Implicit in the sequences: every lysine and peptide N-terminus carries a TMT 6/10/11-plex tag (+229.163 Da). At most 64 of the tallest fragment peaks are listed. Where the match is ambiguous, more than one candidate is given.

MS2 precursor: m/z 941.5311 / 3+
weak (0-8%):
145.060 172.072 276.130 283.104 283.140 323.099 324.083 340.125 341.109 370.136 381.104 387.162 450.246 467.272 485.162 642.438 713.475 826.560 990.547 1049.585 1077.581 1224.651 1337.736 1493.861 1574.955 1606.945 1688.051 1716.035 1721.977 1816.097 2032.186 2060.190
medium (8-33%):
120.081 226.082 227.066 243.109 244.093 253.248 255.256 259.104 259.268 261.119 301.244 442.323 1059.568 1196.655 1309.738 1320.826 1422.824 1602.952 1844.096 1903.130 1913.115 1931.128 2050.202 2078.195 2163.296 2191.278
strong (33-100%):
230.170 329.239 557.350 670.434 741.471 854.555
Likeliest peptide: VLDLAIPVNRPGQIQSFLLSGNQN
Conf.: weak, 50%
Other candidates: VLDLAIPVNRPGQLQSFLLSGNQN [weak, 50%]
These differ only by I and L, which have the same mass.
Labelled peaks (first sequence):
ion	m/z
y2	261.119
b1	329.239
b2	442.323
b3	557.350
b4	670.434
b5	741.471
b6	854.555
b10	1320.826
b13	1602.952
b14	1716.035
b15	1844.096
b16	1931.128
b17	2078.195
b18	2191.278
y2-H2O	243.109
y2-NH3	244.093
b16-H2O	1913.115
b17-H2O	2060.190
a1	301.244
a4	642.438
a5	713.475
a6	826.560
a13	1574.955
a14	1688.051
a15	1816.097
a16	1903.130
a17	2050.202
a18	2163.296
internal-SG	145.060
internal-GN	172.072
internal-SGN	259.104
internal-PGQ	283.140
internal-SGNQ	387.162
internal-PVNR	467.272
imm F	120.081
whole tag	230.170

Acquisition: Sample: Lathyrus oleraceus subsp. oleraceus. Enzyme used for proteolysis: trypsin. The instrument used was Q Exactive.